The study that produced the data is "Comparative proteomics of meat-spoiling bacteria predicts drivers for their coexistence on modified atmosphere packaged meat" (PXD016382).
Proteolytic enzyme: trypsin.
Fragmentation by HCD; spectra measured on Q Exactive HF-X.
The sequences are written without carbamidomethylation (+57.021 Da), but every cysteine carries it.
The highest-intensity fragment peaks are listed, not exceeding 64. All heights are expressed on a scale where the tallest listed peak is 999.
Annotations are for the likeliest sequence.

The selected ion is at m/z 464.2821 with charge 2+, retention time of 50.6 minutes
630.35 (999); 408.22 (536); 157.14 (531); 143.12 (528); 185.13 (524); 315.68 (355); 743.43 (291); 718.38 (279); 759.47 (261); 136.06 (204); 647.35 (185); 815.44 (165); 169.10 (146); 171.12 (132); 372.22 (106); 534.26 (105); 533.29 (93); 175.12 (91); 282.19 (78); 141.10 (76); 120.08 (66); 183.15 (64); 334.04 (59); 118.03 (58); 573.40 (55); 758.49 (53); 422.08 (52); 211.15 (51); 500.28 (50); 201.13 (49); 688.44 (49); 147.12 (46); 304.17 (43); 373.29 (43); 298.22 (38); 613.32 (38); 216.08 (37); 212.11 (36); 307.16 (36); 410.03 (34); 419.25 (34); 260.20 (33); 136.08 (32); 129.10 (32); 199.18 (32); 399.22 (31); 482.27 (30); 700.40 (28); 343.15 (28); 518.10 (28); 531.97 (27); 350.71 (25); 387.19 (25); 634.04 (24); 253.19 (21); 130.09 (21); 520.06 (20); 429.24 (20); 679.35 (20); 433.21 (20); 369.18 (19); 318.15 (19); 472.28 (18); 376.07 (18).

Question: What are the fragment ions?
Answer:
630.35,y5
157.14,a2
185.13,b2
315.68,y5^2
743.43,y6
372.22,y6^2
533.29,y4
175.12,y1
183.15,LP-28 internal
211.15,LP internal
298.22,b3
613.32,y5-17
212.11,PN internal
307.16,y5-17^2
419.25,y3
343.15,PNM internal

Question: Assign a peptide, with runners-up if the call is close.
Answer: AILPNMLR (very high)

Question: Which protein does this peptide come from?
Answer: Putative transcriptional regulator (TetR/AcrR family) (BTBSAS_140046, A0A1D2L5Z2, Brochothrix thermosphacta), residues 184 to 191.

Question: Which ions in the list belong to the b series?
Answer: b2 and b3.